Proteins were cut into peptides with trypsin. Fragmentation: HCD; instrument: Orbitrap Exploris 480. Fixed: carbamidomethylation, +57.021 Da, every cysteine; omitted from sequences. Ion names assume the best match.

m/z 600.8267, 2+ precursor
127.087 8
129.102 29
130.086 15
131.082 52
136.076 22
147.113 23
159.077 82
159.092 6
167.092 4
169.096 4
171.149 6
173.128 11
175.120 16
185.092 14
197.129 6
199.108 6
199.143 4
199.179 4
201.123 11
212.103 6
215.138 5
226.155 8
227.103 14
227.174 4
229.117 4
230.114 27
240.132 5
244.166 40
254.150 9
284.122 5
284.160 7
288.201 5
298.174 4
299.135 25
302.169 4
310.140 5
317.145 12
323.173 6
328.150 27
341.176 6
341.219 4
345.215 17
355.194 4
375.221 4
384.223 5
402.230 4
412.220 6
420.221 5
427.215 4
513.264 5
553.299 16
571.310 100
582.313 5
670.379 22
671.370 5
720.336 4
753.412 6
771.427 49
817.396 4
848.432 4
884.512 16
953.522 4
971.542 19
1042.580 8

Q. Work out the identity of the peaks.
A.
147.113	y1 +K
244.166	y2 +P
345.215	y3 +T
571.310	y5 +PE
670.379	y6 +V
771.427	y7 +T
884.512	y8 +L
971.542	y9 +S
1042.580	y10 +A
159.077	b2 +SA
230.114	b3 +A
317.145	b4 +S
129.102	y1-H2O
130.086	y1-NH3
226.155	y2-H2O
553.299	y5-H2O
753.412	y7-H2O
212.103	b3-H2O
299.135	b4-H2O
412.220	b5-H2O
513.264	b6-H2O
131.082	a2
173.128	internal SL-CO
197.129	internal VP
199.108	internal TP
201.123	internal SL
215.138	internal LT
227.103	internal PE
284.160	internal SLT-H2O
302.169	internal SLT
310.140	internal PET-H2O
328.150	internal PET

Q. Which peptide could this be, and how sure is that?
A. SAASLTVPETPK
Posterior probability: 0.99

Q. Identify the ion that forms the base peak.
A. mz=571.310; ion=y5; description=the last 5 residues (PETPK), charge 1+

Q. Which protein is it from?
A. Targeting protein for Xklp2 (A0A8R2AQ81), residues 449 to 460.

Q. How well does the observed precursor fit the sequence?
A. The error is -0.8 ppm relative to the theoretical m/z of 600.8272.

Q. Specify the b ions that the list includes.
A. b2, b3 and b4.